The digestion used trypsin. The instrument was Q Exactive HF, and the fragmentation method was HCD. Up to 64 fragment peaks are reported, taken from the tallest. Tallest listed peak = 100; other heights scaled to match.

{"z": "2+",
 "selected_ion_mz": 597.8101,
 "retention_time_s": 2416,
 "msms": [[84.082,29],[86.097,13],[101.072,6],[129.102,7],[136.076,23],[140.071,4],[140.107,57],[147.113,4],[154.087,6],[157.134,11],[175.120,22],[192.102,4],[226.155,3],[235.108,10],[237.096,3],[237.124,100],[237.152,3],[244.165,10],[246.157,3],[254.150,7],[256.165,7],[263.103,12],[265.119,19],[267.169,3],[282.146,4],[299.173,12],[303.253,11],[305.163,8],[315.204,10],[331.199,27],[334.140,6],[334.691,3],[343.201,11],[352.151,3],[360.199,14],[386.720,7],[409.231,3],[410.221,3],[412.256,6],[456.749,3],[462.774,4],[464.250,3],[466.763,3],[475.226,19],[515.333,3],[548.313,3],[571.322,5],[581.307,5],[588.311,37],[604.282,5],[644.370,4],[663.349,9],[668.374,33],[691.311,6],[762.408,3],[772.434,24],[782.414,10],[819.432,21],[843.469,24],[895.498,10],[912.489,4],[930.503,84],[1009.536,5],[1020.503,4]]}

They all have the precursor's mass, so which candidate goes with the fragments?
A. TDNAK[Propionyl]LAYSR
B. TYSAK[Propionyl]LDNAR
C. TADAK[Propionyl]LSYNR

Result: B, TYSAK[Propionyl]LDNAR. Matched ions (b and y): 2 for A, 12 for B and 2 for C.

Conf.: 0.90
Fragment ions: imm(L/I) = 86.097; imm(Y) = 136.076; y(1) = 175.120; a(2) = 237.124; y(2) = 246.157; AK[Propionyl] internal = 256.165; b(2) = 265.119; b(3)-18 = 334.140; SAK[Propionyl] internal = 343.201; b(3) = 352.151; y(3) = 360.199; y(6)^2 = 386.720; y(8)-18^2 = 456.749; y(4) = 475.226; y(5) = 588.311; y(6) = 772.434; y(7) = 843.469; y(8)-18 = 912.489; y(8) = 930.503; b(9) = 1020.503